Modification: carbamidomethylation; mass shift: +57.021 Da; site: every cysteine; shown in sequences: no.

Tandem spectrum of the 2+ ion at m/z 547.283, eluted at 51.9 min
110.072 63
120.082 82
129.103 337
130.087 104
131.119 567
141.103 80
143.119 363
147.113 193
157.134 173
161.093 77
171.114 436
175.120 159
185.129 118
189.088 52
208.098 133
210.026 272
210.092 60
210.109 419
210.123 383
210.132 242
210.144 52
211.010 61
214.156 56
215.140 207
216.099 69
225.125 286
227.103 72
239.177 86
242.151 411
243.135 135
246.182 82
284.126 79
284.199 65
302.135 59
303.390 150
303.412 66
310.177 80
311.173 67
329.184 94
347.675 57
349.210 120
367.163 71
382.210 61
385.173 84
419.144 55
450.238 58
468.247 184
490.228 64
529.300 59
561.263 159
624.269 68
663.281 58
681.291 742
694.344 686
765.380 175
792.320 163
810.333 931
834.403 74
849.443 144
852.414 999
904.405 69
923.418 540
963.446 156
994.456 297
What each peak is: 852.414 is y8; 694.344 is y6; 242.151 is b2; 129.103 is y1-H2O; 225.125 is b2-NH3; 147.113 is y1; 468.247 is y4; 765.380 is y7; 963.446 is y9-NH3; 130.087 is y1-NH3; 329.184 is b3; 385.173 is internal SAPE; 310.177 is y2; 284.126 is internal PEG; 834.403 is y8-H2O; 311.173 is b3-H2O; 382.210 is b4-H2O; 450.238 is y4-H2O; 347.675 is y6 2+; 214.156 is a2
Possible peptides:
1) LQSAPEGTYK (prob. 0.99)
Modifications: none
Chemical formula: C48H76N12O17
Backbone bonds with an ion: 6 of 9
Neutral mass: 1092.551 Da
Order not shown by the fragments: L1-Q2, P5-E6, G7-T8
Looks chimeric with: VAIEGCDTTK/2 at m/z 547.27, with 171.114 is b2; 284.199 is b3; 349.210 is y3; 624.269 is y5; 681.291 is y6; 810.333 is y7; 923.418 is y8; 994.456 is y9

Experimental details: The sample was sourced from Drosophila melanogaster. Proteolysis: trypsin. For these spectra the fragmentation method was HCD.